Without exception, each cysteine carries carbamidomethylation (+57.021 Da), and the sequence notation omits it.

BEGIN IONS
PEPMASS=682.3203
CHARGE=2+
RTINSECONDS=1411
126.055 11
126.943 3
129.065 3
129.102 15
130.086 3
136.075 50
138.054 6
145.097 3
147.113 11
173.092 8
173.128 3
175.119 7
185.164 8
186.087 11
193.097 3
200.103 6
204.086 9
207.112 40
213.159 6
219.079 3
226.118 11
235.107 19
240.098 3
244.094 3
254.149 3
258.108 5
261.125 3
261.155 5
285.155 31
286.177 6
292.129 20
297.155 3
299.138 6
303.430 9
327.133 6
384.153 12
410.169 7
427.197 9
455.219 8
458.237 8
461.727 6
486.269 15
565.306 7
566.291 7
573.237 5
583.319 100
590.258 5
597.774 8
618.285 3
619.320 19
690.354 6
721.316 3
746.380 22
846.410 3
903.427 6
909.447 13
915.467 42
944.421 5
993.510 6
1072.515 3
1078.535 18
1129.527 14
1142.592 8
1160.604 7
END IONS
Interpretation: AYGYYYPPQNK (confidence 99%)
Chemical formula: C66H86N14O18 | Calculated mass: 1362.6245 Da | From protein: Dipeptidyl peptidase family member 6 (dpf-6, A0A2B4SLC3) | Precursor neutral mass: 1362.626 Da
Fragment annotation:
- 129.102: y1-H2O
- 130.086: y1-NH3
- 136.075: imm(Y)
- 147.113: y1
- 207.112: a2
- 226.118: int. PQ
- 235.107: b2
- 261.125: int. YP
- 261.155: y2
- 292.129: b3
- 299.138: int. YY-CO
- 327.133: int. YY
- 384.153: int. YGY
- 486.269: y4
- 566.291: y5-NH3
- 583.319: y5
- 746.380: y6
- 909.447: y7
- 1072.515: y8
- 1129.527: y9

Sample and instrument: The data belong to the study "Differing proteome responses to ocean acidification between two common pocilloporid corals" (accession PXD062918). Sampled organism(s): Stylophora pistillata. Recorded for this sample: material: whole body tissue; treatment: seawater pCO2 ~940 ppm; time: 62 days; medium: seawater at 28 C; method: Q Exactive HF, label-free. Digestion: trypsin. MS/MS fragmentation: HCD.